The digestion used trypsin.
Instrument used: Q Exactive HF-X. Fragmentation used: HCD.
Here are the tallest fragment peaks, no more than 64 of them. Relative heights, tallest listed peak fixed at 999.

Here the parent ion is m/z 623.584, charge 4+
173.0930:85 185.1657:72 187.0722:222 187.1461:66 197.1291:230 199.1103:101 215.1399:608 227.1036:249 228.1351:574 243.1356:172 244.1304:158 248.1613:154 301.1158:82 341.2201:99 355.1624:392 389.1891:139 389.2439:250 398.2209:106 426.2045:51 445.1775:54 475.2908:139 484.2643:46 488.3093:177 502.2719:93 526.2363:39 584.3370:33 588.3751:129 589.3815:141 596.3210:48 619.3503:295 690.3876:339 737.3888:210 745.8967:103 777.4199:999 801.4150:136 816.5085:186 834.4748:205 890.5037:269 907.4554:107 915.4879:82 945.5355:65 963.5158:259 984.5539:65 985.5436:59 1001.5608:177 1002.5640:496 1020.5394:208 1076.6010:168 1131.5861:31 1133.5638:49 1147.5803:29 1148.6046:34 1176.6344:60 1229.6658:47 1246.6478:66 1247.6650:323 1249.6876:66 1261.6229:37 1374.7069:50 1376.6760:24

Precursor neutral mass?
That works out to 2490.307 Da: (m/z − 1.00728) × 4.

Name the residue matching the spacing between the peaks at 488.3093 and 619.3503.
The distance between the peaks is 131.0410, which fits the residue mass of methionine (M), 131.0405.

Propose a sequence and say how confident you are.
VQIKDKDTTFAPEQISAMVLEK
Confidence: secure, 99%

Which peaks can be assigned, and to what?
{"777.4199": "y7", "228.1351": "b2", "355.1624": "int(PEQ)", "690.3876": "y6", "1247.6650": "b11", "619.3503": "y5", "890.5037": "y8", "389.2439": "y3", "737.3888": "b13++", "488.3093": "y4", "389.1891": "int(SAMV)", "801.4150": "b14++", "341.2201": "b3", "1176.6344": "b10", "1229.6658": "b11-H2O", "584.3370": "b5"}

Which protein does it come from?
Endoplasmic reticulum chaperone BIP (PF3D7_0917900, Q8I2X4), residues 129 to 150.

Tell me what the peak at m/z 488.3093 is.
The m/z 488.3093 peak is y4, meaning the last 4 residues (VLEK), charge 1+.

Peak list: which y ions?
y3, y4, y5, y6, y7 and y8.

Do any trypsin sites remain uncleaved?
2 skipped, after K4 and K6.